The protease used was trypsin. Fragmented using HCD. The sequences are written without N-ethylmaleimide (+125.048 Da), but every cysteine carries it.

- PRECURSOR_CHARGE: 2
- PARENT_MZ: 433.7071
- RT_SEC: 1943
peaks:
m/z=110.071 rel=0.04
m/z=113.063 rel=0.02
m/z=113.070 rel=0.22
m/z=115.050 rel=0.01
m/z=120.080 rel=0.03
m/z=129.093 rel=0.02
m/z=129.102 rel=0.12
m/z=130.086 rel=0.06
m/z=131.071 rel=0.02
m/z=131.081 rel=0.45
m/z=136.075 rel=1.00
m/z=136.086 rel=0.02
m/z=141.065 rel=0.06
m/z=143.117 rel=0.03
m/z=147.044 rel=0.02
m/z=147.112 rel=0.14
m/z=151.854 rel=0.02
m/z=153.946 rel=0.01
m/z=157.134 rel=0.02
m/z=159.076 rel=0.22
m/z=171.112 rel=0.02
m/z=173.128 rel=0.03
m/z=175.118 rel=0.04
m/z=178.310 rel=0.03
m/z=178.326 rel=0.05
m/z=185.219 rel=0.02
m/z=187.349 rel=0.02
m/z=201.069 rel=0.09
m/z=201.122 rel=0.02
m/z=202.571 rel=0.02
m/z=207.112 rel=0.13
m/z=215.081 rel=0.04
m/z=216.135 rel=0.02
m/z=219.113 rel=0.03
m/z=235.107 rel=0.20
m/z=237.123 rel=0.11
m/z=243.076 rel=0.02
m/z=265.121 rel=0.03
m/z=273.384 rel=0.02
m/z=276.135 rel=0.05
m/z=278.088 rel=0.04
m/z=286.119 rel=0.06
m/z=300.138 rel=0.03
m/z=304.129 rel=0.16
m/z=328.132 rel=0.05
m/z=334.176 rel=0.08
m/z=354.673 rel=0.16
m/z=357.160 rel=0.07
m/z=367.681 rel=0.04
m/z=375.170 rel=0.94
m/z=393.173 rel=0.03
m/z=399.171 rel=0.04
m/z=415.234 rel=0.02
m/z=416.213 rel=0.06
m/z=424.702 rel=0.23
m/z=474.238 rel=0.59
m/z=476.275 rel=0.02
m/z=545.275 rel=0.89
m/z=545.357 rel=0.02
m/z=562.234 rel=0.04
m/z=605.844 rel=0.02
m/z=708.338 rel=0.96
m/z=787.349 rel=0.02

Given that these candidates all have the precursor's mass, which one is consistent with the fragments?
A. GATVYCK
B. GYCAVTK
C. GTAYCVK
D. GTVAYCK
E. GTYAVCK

It's E: GTYAVCK. Matches among the b and y ions: 2 for A, 1 for B, 6 for C, 5 for D and 8 for E.

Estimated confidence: high
Ions assigned: y1 at 147.112, y2 at 375.170, y3 at 474.238, y4 at 545.275, y5 at 708.338, y5(2+) at 354.673, b2 at 159.076, b4 at 393.173, y1-H2O at 129.102, y1-NH3 at 130.086, y2-H2O at 357.160, b2-H2O at 141.065, b3-H2O at 304.129, a2 at 131.081, precursor-H2O(2+) at 424.702, internal AV-CO at 143.117, internal AV at 171.112, internal YA-CO at 207.112, internal YA at 235.107, internal TY-CO at 237.123, internal TY at 265.121, internal VC-CO at 300.138, internal VC at 328.132, internal YAV at 334.176, internal AVC at 399.171, internal YAVC at 562.234, immonium Y at 136.075